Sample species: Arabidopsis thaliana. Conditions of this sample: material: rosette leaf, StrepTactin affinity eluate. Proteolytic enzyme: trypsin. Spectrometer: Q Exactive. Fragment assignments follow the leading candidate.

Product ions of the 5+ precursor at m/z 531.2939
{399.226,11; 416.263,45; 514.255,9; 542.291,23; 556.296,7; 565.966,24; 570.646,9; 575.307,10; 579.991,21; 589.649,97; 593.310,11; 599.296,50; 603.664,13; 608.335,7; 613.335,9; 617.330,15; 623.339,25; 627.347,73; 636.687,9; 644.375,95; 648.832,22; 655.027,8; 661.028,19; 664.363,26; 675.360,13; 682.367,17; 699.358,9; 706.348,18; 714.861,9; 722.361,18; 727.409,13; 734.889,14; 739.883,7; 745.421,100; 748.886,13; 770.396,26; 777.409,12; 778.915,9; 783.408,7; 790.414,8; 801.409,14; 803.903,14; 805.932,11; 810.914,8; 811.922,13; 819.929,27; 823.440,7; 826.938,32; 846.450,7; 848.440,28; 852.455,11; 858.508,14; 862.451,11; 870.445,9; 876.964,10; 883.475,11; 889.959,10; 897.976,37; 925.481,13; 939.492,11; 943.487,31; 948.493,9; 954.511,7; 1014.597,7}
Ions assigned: 416.263 y3; 644.375 y5; 745.421 y6; 858.508 y7; 1014.597 y9; 613.335 b7; 943.487 b10; 648.832 b13²⁺; 706.348 b14²⁺; 770.396 b15²⁺; 819.929 b16²⁺; 848.440 b17²⁺; 565.966 b17³⁺; 897.976 b18²⁺; 954.511 b19²⁺; 636.687 b19³⁺; 627.347 y5-NH3; 727.409 y6-H2O; 925.481 b10-H2O
Interpretation: AAGVEKGSKDPQQDKVGVITIDQLR [highly likely]
PTMs: none; Molecular formula: C113H194N34O39; Calculated monoisotopic mass: 2651.4242 Da; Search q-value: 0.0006; Measured neutral mass: 2651.433 Da; Residues the ladder does not order: A1-G7, S8-D10, P11-Q13, I21-D22, Q23-R25